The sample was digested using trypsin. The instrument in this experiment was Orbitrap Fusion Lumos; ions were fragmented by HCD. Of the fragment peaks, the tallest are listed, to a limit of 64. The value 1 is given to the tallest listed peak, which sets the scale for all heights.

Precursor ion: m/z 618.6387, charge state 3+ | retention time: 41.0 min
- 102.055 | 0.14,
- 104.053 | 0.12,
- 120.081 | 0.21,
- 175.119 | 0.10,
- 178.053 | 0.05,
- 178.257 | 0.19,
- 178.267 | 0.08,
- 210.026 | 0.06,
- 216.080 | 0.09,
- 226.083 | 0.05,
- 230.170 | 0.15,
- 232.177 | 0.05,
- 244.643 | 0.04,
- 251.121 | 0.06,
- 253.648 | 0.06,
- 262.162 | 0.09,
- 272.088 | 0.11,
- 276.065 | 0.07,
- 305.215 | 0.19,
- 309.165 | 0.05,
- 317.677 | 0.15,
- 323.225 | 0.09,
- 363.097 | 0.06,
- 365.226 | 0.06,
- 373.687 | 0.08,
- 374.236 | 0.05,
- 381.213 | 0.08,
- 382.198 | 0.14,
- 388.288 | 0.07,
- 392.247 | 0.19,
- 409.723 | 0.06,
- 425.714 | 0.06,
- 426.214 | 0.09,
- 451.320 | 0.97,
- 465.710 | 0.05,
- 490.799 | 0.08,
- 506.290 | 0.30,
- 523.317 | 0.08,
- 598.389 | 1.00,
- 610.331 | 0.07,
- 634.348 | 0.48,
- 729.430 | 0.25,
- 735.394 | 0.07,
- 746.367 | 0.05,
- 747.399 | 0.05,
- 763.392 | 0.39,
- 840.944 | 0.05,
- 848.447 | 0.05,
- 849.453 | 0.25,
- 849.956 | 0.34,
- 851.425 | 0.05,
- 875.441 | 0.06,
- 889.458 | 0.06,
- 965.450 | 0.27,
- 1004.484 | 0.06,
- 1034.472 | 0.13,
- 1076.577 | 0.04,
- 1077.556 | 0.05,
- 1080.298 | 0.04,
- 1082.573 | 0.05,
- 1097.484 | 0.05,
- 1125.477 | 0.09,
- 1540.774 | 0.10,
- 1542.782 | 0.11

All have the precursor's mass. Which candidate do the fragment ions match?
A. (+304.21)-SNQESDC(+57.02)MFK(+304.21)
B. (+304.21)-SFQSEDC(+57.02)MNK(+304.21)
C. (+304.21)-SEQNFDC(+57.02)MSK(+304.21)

A, (+304.21)-SNQESDC(+57.02)MFK(+304.21).

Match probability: 99%
Assignments: 102.055 = imm(E) | 104.053 = imm(M) | 120.081 = imm(F) | 276.065 = int. DC(+57.02) | 305.215 = cleaved tag | 363.097 = int. SDC(+57.02) | 392.247 = b1 | 451.320 = y1 | 506.290 = b2 | 598.389 = y2 | 634.348 = b3 | 729.430 = y3 | 735.394 = a4 | 746.367 = b4-NH3 | 763.392 = b4 | 889.458 = y4 | 965.450 = b6 | 1004.484 = y5 | 1097.484 = a7 | 1125.477 = b7